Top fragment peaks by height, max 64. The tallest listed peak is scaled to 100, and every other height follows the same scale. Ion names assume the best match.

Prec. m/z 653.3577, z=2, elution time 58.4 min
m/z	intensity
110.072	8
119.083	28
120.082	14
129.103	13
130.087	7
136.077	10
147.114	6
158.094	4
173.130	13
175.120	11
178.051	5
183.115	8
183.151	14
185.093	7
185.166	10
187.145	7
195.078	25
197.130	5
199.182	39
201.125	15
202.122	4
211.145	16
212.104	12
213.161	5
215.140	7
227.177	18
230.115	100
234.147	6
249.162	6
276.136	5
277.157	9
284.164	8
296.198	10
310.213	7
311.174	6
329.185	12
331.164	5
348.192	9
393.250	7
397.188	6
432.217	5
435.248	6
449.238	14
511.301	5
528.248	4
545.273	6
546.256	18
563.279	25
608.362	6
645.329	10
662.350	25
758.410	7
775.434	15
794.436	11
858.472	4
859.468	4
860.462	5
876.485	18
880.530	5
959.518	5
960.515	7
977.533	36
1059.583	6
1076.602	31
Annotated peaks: 147.114 = y1 +K; 234.147 = y2 +S; 348.192 = y3 +N; 449.238 = y4 +T; 563.279 = y5 +N; 662.350 = y6 +V; 775.434 = y7 +L; 876.485 = y8 +T; 977.533 = y9 +T; 1076.602 = y10 +V; 230.115 = b2 +TQ; 329.185 = b3 +V; 129.103 = y1-H2O; 130.087 = y1-NH3; 331.164 = y3-NH3; 432.217 = y4-NH3; 545.273 = y5-H2O; 546.256 = y5-NH3; 645.329 = y6-NH3; 758.410 = y7-NH3; 858.472 = y8-H2O; 959.518 = y9-H2O; 960.515 = y9-NH3; 1059.583 = y10-NH3; 212.104 = b2-H2O; 311.174 = b3-H2O; 202.122 = a2; 173.130 = internal VT-CO; 183.115 = internal VT-H2O; 185.166 = internal LV-CO; 187.145 = internal TL-CO; 197.130 = internal TL-H2O; 201.125 = internal VT; 213.161 = internal LV; 215.140 = internal TL; 859.468 = y8-H2O+i
Assignment: TQVTTLVNTNSK - confident
Chemical formula: C54H96N16O21
Monoisotopic mass: 1304.6936 Da
Intensity explained: 62%
Backbone bonds with an ion: 10 of 11
From protein: Catenin alpha-1 (CTNNA1, P35221)
Protein positions: 34-45
Species: Homo sapiens
Observed mass: 1304.701 Da

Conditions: Organism(s): Homo sapiens. The fragmentation method was HCD.